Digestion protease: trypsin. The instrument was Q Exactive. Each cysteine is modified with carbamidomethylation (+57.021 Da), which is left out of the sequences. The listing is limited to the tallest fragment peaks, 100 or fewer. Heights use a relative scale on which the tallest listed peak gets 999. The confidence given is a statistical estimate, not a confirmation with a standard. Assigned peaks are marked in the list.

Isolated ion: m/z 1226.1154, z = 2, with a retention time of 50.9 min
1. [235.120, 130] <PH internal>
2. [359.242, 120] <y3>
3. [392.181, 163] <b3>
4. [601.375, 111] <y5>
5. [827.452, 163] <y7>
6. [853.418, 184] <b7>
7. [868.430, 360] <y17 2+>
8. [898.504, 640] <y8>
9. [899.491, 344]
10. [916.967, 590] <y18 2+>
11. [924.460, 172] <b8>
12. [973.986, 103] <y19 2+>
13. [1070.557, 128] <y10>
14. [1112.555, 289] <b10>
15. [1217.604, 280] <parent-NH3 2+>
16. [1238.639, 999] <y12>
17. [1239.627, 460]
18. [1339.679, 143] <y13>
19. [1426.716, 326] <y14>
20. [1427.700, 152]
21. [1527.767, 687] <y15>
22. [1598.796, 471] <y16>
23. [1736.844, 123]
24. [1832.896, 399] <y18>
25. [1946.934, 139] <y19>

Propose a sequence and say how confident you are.
- IDYINPHATSTPAGDAPEIEAIR, 99%

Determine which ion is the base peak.
That's y12 at m/z 1238.639, in other words the last 12 residues (PAGDAPEIEAIR), charge 1+.

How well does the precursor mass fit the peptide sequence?
By calculation the m/z is 1226.1112, which means an error of +3.5 ppm.

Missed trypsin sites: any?
None.

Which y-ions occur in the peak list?
y3, y5, y7, y8, y10, y12, y13, y14, y15, y16, y17, y18 and y19.